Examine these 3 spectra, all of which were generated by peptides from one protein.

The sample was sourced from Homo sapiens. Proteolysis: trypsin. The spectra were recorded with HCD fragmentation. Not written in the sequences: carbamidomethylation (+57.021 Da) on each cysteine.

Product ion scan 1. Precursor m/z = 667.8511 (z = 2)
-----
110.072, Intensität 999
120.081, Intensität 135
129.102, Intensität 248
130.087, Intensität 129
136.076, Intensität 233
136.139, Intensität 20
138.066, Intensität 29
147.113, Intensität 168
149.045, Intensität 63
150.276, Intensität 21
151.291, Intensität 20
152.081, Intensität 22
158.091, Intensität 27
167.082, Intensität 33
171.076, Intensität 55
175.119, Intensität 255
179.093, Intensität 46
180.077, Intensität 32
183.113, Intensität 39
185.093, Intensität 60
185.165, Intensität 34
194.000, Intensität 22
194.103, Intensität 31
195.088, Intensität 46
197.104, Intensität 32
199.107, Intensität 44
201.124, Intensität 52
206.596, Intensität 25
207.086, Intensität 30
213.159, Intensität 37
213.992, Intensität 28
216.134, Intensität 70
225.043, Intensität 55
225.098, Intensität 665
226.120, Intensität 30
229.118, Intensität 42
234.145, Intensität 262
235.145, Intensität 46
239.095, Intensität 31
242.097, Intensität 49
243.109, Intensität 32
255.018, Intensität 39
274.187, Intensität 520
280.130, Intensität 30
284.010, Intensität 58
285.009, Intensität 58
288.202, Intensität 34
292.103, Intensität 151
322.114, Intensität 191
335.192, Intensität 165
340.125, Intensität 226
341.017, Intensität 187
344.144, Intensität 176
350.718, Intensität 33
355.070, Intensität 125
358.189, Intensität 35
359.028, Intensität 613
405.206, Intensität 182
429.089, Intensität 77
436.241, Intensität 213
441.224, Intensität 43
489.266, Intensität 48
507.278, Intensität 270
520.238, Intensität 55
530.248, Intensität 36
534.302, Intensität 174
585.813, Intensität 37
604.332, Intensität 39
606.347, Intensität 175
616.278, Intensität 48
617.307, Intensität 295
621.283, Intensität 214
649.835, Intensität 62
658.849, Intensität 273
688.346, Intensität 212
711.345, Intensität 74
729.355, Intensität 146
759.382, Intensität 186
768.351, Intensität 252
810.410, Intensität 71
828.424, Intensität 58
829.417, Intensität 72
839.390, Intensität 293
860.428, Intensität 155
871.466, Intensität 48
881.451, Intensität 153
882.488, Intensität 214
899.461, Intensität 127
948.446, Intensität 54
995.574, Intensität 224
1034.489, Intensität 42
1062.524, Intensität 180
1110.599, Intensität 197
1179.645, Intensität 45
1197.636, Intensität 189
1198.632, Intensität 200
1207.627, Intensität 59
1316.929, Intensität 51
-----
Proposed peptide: HSN[Deamidated]LYLVATTSK (prob. 0.99)
What each peak is: 110.07 Imm-H, 129.10 y1-H2O, 130.09 y1-NH3, 136.08 Imm-Y, 147.11 y1, 185.17 internal LV-CO, 197.10 a2, 201.12 internal N[Deamidated]L-CO, 207.09 b2-H2O, 213.16 internal LV, 216.13 y2-H2O, 225.10 b2, 229.12 internal N[Deamidated]L, 234.15 y2, 322.11 b3-H2O, 335.19 y3, 340.13 b3, 436.24 y4, 441.22 b8-H2O^2, 489.27 y5-H2O, 507.28 y5, 606.35 y6, 616.28 b5, 658.85 p-H2O^2, 711.35 b6-H2O, 729.36 b6, 810.41 b7-H2O, 828.42 b7, 871.47 a8, 881.45 b8-H2O, 882.49 y8, 899.46 b8, 995.57 y9, 1110.60 y10, 1197.64 y11, 1198.63 y11+i

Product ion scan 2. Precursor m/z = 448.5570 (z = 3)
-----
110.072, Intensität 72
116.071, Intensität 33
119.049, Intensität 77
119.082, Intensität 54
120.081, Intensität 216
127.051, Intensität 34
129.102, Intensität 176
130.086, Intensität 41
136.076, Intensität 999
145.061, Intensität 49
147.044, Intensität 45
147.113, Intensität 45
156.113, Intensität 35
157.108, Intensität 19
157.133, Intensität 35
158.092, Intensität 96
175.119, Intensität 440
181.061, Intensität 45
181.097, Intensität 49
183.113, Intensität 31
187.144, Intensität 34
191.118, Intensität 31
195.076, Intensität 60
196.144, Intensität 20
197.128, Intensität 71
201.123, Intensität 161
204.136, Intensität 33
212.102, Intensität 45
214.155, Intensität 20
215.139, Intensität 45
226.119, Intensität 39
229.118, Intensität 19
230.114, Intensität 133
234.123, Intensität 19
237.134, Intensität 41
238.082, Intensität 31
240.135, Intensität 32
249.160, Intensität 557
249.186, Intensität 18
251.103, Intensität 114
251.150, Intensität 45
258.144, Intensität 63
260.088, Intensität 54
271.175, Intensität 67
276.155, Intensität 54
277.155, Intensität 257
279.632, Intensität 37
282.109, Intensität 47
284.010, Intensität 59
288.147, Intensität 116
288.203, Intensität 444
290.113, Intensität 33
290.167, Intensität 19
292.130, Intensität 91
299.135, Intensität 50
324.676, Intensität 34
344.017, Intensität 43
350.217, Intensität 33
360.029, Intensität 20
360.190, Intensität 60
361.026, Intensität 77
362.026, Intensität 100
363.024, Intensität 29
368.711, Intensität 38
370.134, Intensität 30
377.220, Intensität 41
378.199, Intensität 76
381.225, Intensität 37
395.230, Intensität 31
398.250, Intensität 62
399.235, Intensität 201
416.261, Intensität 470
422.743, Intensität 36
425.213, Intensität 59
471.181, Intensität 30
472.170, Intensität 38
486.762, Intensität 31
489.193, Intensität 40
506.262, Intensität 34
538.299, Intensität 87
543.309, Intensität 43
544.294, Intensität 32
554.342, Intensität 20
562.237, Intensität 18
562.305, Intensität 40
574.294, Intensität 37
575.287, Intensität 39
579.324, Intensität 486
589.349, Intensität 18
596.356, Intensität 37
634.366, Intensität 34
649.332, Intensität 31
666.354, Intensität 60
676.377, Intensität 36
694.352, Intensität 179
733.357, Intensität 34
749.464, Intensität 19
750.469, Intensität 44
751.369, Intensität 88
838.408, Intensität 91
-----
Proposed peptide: YITQSGDYQLR (prob. 0.99)
What each peak is: 127.05 internal SG-H2O, 136.08 Imm-Y, 145.06 internal SG, 157.11 y1-H2O, 158.09 y1-NH3, 175.12 y1, 187.14 internal IT-CO, 197.13 internal IT-H2O, 212.10 internal TQ-H2O, 215.14 internal IT, 230.11 internal TQ, 249.16 a2, 260.09 internal SGD, 271.18 y2-NH3, 277.16 b2, 288.20 y2, 290.17 y4^2, 292.13 internal YQ, 360.19 b3-H2O, 378.20 b3, 398.25 y3-H2O, 399.24 y3-NH3, 416.26 y3, 506.26 b4, 575.29 b5-H2O, 579.32 y4, 694.35 y5, 733.36 y6-H2O, 751.37 y6, 838.41 y7

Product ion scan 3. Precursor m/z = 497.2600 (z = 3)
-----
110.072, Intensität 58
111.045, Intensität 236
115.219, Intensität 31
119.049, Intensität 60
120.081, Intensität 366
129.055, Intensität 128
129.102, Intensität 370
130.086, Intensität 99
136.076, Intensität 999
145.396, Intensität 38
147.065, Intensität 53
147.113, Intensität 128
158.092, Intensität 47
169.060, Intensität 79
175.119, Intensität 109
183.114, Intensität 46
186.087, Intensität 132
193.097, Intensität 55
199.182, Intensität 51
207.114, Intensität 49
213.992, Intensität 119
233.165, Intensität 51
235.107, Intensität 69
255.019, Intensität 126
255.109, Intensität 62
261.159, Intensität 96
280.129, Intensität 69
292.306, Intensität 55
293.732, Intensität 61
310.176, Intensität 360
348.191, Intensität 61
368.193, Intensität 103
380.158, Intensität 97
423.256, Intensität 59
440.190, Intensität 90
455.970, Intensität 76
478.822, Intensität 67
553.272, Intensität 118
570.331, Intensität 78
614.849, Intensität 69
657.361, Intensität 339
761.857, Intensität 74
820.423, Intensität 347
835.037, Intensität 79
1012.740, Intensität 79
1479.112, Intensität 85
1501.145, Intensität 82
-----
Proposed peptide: NANASLVYSFLYK (prob. 0.99)
What each peak is: 120.08 Imm-F, 129.10 y1-H2O, 130.09 y1-NH3, 136.08 Imm-Y, 147.11 y1, 158.09 a2, 169.06 b2-NH3, 186.09 b2, 207.11 internal SF-CO, 233.17 internal FL-CO, 235.11 internal SF, 261.16 internal FL, 310.18 y2, 348.19 internal SFL, 423.26 y3, 440.19 b5-H2O, 553.27 b6-H2O, 570.33 y4, 657.36 y5, 820.42 y6

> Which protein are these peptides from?
AP-1 complex subunit mu-2 (AP1M2, Q9Y6Q5).

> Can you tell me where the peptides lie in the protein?
HSNLYLVATTSK (62-73), NANASLVYSFLYK (74-86), YITQSGDYQLR (411-421).

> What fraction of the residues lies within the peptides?
36 of 423 residues, which is 9%.